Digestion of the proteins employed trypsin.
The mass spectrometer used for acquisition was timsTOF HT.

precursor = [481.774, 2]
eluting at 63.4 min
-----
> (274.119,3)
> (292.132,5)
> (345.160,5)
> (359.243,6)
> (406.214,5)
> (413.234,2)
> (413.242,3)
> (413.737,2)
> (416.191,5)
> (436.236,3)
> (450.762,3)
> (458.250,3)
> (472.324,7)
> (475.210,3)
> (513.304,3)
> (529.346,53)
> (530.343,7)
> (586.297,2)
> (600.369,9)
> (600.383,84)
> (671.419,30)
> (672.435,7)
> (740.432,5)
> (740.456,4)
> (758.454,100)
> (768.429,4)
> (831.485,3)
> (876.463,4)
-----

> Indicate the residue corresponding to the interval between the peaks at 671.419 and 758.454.
A difference of 87.035 is observed; it matches serine (S), residue mass 87.032.

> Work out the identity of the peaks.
[(359.243, "y3"), (472.324, "y4"), (529.346, "y5"), (600.383, "y6"), (671.419, "y7"), (758.454, "y8"), (292.132, "b3"), (740.432, "y8-H2O"), (274.119, "b3-H2O"), (345.160, "b4-H2O"), (416.191, "b5-H2O"), (586.297, "b7-H2O")]

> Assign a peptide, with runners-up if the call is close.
{"GFSAAGLLAR": "99%"}